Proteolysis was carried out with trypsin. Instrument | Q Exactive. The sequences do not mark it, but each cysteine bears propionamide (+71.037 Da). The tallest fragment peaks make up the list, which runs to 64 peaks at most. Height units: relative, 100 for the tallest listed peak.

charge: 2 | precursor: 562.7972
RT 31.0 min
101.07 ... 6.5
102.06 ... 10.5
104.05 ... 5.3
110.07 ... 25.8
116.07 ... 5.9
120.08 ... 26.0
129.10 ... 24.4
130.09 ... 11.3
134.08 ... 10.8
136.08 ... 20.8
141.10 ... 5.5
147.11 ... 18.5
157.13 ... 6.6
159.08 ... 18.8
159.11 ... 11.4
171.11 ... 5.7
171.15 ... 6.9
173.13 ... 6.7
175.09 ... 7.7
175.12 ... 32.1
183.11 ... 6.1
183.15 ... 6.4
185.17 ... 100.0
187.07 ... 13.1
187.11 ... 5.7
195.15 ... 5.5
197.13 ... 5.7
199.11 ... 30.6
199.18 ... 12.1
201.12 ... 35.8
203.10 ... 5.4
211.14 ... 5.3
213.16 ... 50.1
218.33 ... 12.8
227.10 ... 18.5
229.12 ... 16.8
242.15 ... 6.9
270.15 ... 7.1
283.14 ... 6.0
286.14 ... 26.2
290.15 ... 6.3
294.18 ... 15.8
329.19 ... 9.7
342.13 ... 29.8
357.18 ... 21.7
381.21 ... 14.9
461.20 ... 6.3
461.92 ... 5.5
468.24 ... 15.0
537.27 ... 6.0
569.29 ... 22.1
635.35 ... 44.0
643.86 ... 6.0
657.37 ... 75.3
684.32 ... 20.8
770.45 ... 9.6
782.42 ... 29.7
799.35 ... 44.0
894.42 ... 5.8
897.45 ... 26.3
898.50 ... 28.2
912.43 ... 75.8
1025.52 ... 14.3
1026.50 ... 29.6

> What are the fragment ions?
120.08	immonium F
129.10	y1-H2O
130.09	y1-NH3
147.11	y1
185.17	a2
195.15	b2-H2O
213.16	b2
294.18	y2
381.21	y3
468.24	y4
569.29	y5
684.32	y6
799.35	y7
894.42	y8-H2O
912.43	y8
1025.52	y9

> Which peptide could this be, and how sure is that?
VLLDDTSSFK (99%)

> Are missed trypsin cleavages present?
No.